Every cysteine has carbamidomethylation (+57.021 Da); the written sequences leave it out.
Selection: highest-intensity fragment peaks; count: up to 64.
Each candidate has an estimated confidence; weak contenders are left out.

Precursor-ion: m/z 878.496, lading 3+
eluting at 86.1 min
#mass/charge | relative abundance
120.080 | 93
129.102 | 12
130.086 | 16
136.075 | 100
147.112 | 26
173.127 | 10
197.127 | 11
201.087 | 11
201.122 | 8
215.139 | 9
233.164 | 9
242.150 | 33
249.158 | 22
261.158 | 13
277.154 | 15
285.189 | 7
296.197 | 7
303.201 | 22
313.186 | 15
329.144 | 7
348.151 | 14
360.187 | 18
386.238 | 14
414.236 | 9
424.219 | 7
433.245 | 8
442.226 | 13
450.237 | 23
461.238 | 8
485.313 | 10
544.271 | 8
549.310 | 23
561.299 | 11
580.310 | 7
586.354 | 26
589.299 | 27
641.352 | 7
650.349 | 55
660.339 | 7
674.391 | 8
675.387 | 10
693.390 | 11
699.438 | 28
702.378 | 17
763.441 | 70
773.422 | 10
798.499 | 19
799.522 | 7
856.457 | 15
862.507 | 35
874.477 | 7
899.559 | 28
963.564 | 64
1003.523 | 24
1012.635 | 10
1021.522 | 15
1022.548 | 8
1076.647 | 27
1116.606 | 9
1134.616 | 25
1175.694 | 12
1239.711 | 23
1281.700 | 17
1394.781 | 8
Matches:
#1 AGIAEFIATFLFLYITVLTVM[Oxidation]GVK (high)
Modifications: oxidation on M21
Theoretical neutral mass: 2632.4590 Da
Share of listed intensity explained: 87%
Bond coverage: 20 of 23
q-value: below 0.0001
Observed mass: 2632.466 Da
Explained peaks:
147.112,y1
303.201,y3
450.237,y4
549.310,y5
650.349,y6
763.441,y7
862.507,y8
963.564,y9
1076.647,y10
1239.711,y11
242.150,b3
313.186,b4
442.226,b5
589.299,b6
702.378,b7
773.422,b8
874.477,b9
1021.522,b10
1134.616,b11
1281.700,b12
1394.781,b13
129.102,y1-H2O
130.086,y1-NH3
386.238,y4-CH4SO
586.354,y6-CH4SO
699.438,y7-CH4SO
899.559,y9-CH4SO
1012.635,y10-CH4SO
424.219,b5-H2O
856.457,b9-H2O
1003.523,b10-H2O
1116.606,b11-H2O
414.236,a5
561.299,a6
674.391,a7
173.127,int. TV-CO
197.127,int. IT-H2O
201.087,int. AE
201.122,int. TV
215.139,int. IT
233.164,int. FI-CO
249.158,int. LY-CO
261.158,int. FI
277.154,int. LY
433.245,int. FIAT
461.238,int. IAEF
120.080,imm(F)
136.075,imm(Y)

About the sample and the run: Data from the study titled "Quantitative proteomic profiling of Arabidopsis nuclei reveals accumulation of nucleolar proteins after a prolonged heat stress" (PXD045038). The material is from Arabidopsis thaliana. Recorded for this sample: strain: Col-0; material: seedling nuclei; time: 15-day-old seedlings; medium: MS medium with 1% sucrose; extract: nuclear protein extract. Proteins were proteolysed with trypsin. The instrument was Q Exactive Plus.